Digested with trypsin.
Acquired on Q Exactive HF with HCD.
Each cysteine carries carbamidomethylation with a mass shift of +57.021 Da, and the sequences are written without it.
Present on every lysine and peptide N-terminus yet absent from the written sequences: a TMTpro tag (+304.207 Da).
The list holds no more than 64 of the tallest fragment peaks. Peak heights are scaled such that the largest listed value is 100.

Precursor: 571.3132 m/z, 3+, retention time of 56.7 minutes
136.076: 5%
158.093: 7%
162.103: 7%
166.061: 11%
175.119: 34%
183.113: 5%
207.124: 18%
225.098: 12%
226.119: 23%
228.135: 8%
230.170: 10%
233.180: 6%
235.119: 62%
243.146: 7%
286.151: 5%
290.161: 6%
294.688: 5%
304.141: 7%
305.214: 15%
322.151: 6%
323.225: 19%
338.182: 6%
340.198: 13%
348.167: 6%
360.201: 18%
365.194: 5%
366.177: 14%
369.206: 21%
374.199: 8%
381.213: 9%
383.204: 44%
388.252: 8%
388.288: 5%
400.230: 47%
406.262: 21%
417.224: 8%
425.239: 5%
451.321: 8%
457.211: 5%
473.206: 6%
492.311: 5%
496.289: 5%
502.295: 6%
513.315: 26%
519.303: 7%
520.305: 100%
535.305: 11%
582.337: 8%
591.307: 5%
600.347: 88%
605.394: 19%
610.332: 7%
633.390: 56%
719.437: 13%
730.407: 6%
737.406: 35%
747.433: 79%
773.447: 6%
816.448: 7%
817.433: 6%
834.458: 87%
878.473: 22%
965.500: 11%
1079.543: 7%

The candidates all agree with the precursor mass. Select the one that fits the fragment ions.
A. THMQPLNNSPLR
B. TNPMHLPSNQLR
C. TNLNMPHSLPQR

Selected: C, TNLNMPHSLPQR.

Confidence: near certain, 99%
Fragment assignments:
y1	175.119
y3	400.230
y4	513.315
y5	600.347
y6	737.406
y6^2+	369.206
y7	834.458
y8	965.500
y9	1079.543
b1	406.262
b2	520.305
b3	633.390
b4	747.433
b5	878.473
y1-NH3	158.093
y2-NH3	286.151
y3-NH3	383.204
y4-NH3	496.289
y5-H2O	582.337
y6-H2O^2+	360.201
y7-H2O	816.448
y7-NH3	817.433
b2-H2O	502.295
b4-NH3	730.407
b8-H2O^2+	591.307
a2	492.311
a3	605.394
a4	719.437
int. PH-CO	207.124
int. HS	225.098
int. PQ	226.119
int. NL	228.135
int. PH	235.119
int. PHS-H2O	304.141
int. PHS	322.151
int. HSL	338.182
tag ion	305.214